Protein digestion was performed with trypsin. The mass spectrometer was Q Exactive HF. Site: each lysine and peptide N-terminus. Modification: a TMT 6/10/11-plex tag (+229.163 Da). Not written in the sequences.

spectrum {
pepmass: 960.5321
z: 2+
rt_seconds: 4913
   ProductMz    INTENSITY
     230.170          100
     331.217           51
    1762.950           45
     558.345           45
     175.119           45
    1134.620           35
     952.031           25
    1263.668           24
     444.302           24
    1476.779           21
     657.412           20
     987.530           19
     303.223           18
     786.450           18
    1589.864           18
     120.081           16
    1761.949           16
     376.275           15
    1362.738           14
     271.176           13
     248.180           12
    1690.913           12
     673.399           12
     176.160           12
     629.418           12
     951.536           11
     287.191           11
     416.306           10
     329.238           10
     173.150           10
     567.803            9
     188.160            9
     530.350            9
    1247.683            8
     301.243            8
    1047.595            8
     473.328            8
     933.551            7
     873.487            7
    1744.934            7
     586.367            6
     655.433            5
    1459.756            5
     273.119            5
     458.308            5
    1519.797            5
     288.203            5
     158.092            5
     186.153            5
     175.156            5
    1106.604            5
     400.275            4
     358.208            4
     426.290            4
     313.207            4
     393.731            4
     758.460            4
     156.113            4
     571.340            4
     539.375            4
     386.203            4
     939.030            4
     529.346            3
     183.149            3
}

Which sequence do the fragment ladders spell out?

In neutral form, the 2+ precursor at m/z 960.5321 has a mass of 1919.050 Da.

In the y series, reading runs from the C-terminus and begins at water plus a proton (19.018):
y1 175.119: +156.101 = R
y2 288.203: +113.084 = L/I
y4 458.308: +170.105 = a gap that fits A + V, or G + L/I (order open)
y5 529.346: +71.038 = A
y6 586.367: +57.021 = G
y7 673.399: +87.032 = S
y9 933.551: +260.152 = a gap that fits F + L/I (order open)
y10 1047.595: +114.044 = N
y12 1263.668: +216.073 = a gap that fits D + T, or E + S (order open)
y13 1362.738: +99.070 = V
y14 1476.779: +114.041 = N
y15 1589.864: +113.085 = L/I
The whole peptide (MH+) lies 330.19 above the last y ion, matching T with the terminal +229.16

b series from the N-terminal end, starting value H+ (1.007):
b1 331.217: +330.210 = T with the terminal +229.16
b2 444.302: +113.085 = L/I
b3 558.345: +114.043 = N
b4 657.412: +99.067 = V
b5 786.450: +129.038 = E
b6 873.487: +87.037 = S
b7 987.530: +114.043 = N
b9 1247.683: +260.153 = a gap that fits F + L/I (order open)
b? 1519.797: +272.114 = a gap, not read here
From the final b ion to the whole peptide (MH+ minus water): 382.25 = a gap, not read here

Across the two ladders, b 1519.797 to the complement of y 458.308: 57.04 = G
Across the two ladders, b 1519.797 to the complement of y 288.203: 113.06 = L/I

Together the steps give TLNVESN[260.153 Da]SGAGLLR, with each open stretch written as its mass. L = Leu or Ile.

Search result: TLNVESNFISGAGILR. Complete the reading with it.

FI weighs 260.152, for the gap of 260.153.
Its calculated mass is 1919.068 Da, and the precursor gives 1919.050.

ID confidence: 0.99
Ion assignments:
y1: 175.119
y2: 288.203
y4: 458.308
y5: 529.346
y6: 586.367
y7: 673.399
y9: 933.551
y10: 1047.595
y12: 1263.668
y13: 1362.738
y14: 1476.779
y15: 1589.864
b1: 331.217
b2: 444.302
b3: 558.345
b4: 657.412
b5: 786.450
b6: 873.487
b7: 987.530
b9: 1247.683
b13: 1519.797
y1-NH3: 158.092
y2-NH3: 271.176
y14-NH3: 1459.756
b2-H2O: 426.290
a1: 303.223
a2: 416.306
a3: 530.350
a4: 629.418
a5: 758.460
parent-H2O++: 951.536
parent-NH3++: 952.031
int(SGAG): 273.119
immonium F: 120.081
tag ion: 230.170